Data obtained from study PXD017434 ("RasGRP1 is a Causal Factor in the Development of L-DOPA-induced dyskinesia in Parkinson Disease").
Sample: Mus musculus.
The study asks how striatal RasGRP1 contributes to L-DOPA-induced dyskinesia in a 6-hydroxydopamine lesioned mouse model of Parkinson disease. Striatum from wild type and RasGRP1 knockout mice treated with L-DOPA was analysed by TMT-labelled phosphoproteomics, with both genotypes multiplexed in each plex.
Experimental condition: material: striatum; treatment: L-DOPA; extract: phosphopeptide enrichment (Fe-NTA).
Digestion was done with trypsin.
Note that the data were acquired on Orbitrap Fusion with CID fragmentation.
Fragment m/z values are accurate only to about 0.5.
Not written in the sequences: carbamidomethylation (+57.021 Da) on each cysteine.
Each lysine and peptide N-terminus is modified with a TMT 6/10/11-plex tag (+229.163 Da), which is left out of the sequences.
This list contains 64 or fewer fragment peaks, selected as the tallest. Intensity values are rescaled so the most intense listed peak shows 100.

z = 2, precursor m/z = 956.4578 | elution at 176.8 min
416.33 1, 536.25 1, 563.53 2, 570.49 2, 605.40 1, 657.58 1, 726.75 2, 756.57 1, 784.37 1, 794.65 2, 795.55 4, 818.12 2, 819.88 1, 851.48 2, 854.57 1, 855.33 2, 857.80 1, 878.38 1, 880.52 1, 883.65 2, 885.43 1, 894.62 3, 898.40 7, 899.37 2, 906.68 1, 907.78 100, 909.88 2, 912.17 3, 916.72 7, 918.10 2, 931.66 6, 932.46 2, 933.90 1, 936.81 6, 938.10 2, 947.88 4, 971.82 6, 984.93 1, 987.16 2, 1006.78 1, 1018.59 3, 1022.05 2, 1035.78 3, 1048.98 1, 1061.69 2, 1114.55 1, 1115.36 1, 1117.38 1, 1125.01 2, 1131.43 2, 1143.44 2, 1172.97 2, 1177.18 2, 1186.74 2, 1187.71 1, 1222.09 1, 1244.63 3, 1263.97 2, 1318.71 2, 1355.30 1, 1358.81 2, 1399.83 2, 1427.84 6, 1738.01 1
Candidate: SVFYYEILNS[Phospho]PDR (high)
Mods: phosphorylation on S10 | Elemental formula: C82[13C]4H128N18[15N]O28P | Error: -0.4 ppm | Backbone bonds with an ion: 4 of 12 | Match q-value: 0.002 | Protein's organism: Mus musculus | Neutral mass: 1910.901 Da
Annotation: y7 894.62; b3 563.53; b4 726.75; b6 1018.59; b8 1244.63; b10-H3PO4 1427.84; p-H3PO4 2+ 907.78